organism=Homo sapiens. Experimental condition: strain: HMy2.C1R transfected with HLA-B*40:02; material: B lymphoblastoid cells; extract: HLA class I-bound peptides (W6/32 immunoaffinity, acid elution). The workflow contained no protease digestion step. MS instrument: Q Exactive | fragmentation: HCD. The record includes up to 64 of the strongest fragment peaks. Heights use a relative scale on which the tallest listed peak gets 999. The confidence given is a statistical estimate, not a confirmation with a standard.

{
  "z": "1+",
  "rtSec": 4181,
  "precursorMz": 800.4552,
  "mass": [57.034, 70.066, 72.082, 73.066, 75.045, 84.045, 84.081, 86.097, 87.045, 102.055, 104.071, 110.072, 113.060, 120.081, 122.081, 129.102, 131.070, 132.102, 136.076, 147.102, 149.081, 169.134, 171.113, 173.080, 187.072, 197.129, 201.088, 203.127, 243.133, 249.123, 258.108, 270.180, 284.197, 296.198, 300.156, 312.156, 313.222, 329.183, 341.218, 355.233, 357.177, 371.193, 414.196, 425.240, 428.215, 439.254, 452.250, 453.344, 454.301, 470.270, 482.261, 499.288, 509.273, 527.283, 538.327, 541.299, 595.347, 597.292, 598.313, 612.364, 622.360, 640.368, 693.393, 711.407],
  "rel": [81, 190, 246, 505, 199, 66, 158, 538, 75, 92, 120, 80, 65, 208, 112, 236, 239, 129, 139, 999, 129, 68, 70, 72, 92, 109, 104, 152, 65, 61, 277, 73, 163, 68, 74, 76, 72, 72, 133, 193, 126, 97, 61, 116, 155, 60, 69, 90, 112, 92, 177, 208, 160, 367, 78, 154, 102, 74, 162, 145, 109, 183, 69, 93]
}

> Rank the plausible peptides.
GEAVGLLAA [99%]

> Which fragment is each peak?
72.082 (V immonium), 84.045 (E-H2O immonium), 86.097 (L/I immonium), 102.055 (E immonium), 187.072 (b2), 258.108 (b3), 270.180 (internal VGL), 284.197 (internal GLL), 300.156 (internal EAV), 329.183 (a4), 341.218 (internal AVGL), 355.233 (internal GLLA), 357.177 (b4), 414.196 (b5), 499.288 (a6), 509.273 (b6-H2O), 527.283 (b6), 622.360 (b7-H2O), 640.368 (b7), 693.393 (b8-H2O), 711.407 (b8)

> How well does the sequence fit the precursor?
From the calculated m/z, 800.4512, an error of +4.9 ppm follows.

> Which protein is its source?
DNA-directed RNA polymerase I subunit RPA1 (POLR1A, O95602), residues 1208 to 1216.

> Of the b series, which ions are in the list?
b2, b3, b4, b5, b6, b7 and b8.

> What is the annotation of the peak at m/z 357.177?
m/z 357.177 is due to b4, that is, the first 4 residues (GEAV), charge 1+.